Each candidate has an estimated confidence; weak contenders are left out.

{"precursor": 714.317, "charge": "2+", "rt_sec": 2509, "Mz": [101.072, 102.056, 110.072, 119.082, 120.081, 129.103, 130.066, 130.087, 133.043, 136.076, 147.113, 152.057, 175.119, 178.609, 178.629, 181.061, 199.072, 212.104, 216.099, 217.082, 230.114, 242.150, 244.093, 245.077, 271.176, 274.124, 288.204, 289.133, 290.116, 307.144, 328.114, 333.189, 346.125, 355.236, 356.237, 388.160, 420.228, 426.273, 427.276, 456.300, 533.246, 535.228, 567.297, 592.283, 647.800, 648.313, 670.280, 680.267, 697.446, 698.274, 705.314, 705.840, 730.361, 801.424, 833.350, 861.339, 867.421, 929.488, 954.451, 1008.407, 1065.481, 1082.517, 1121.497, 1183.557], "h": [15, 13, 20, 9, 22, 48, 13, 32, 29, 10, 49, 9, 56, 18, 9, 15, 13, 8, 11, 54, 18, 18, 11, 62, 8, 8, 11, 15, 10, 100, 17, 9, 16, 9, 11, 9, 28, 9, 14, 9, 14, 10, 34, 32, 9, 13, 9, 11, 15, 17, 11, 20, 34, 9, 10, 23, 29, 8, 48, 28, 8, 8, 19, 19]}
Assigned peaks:
y1+ +K	147.113
y2+ +C(cam)	307.144
y3+ +L	420.228
y4+ +F	567.297
y5+ +Y	730.361
y6+ +H	867.421
y7+ +S	954.451
y8+ +Q	1082.517
y9+ +T	1183.557
y9++	592.283
b2+ +DE	245.077
b3+ +T	346.125
b6+ +QSH	698.274
b7+ +Y	861.339
b8+ +F	1008.407
b9+ +L	1121.497
y1-H2O+	129.103
y1-NH3+	130.087
y2-H2O+	289.133
y2-NH3+	290.116
y8-NH3+	1065.481
y8-NH3++	533.246
y10-H2O++	647.800
b3-H2O+	328.114
b6-H2O+	680.267
a2+	217.082
a6+	670.280
precursor-H2O++	705.314
int TQ-H2O	212.104
int QS	216.099
int TQ	230.114
int LC(cam)	274.124
int SHY	388.160
int SHYF	535.228
imm Q	101.072
imm E	102.056
imm H	110.072
imm F	120.081
imm C(cam)	133.043
imm Y	136.076
Best candidate: DETQSHYFLC(cam)K (99%)
Formula: C62H90N16O21S | Calculated mass: 1426.6187 Da | Protein: Complement component C1q receptor (CD93, Q9NPY3)

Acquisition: Species sampled: Homo sapiens. Conditions of this sample: time: 3 h; method: label-free. The digestion used trypsin. Ion dissociation was performed by HCD.